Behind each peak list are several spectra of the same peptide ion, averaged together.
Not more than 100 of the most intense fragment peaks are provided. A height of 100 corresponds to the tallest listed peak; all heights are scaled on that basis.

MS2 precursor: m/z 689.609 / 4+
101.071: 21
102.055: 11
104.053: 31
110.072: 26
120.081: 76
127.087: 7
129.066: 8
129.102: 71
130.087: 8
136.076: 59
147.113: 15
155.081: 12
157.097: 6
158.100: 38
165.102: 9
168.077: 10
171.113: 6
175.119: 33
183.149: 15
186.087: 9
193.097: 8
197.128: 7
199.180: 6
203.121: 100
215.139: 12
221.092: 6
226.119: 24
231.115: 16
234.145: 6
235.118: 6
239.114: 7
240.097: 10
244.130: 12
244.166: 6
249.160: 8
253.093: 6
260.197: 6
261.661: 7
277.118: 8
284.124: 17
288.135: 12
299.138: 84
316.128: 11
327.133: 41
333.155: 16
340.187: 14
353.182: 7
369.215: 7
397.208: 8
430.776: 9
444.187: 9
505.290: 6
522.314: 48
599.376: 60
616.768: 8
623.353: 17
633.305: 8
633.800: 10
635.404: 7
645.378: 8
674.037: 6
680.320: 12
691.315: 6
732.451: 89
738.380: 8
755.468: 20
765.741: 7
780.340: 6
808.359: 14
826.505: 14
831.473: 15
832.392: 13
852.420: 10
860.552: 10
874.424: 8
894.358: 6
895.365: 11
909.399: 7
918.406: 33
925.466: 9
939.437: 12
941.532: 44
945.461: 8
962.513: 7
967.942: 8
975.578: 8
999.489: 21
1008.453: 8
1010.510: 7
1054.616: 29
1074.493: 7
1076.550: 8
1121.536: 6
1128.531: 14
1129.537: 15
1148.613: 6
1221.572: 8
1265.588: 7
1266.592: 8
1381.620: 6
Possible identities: {"QGFQFEAFRPQVMDVDKPLPHIR": 0.90}
Calculated mass: 2754.4064 Da
Explained intensity: 29%
Backbone bonds with an ion: 10 of 22
Protein's organism: Escherichia coli
Order not fixed by the main ion series: Q1-G2, F5-A7, F8-V15, P20-I22
Assigned peaks: 732.451 y6; 120.081 imm F; 522.314 y4; 175.119 y1; 104.053 imm M; 110.072 imm H; 101.071 a1; 333.155 b3; 808.359 b7; 832.392 b14-H2O++; 939.437 b16-H2O++; 316.128 b3-NH3; 102.055 imm E; 860.552 y7; 168.077 b2-H2O; 430.776 y7++; 186.087 b2; 444.187 b4-NH3; 975.578 y8; 765.741 y19+++; 261.661 y4++; 635.404 y5; 505.290 y4-NH3

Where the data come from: Sample source (organism): Escherichia coli. Peptide fragmentation: HCD.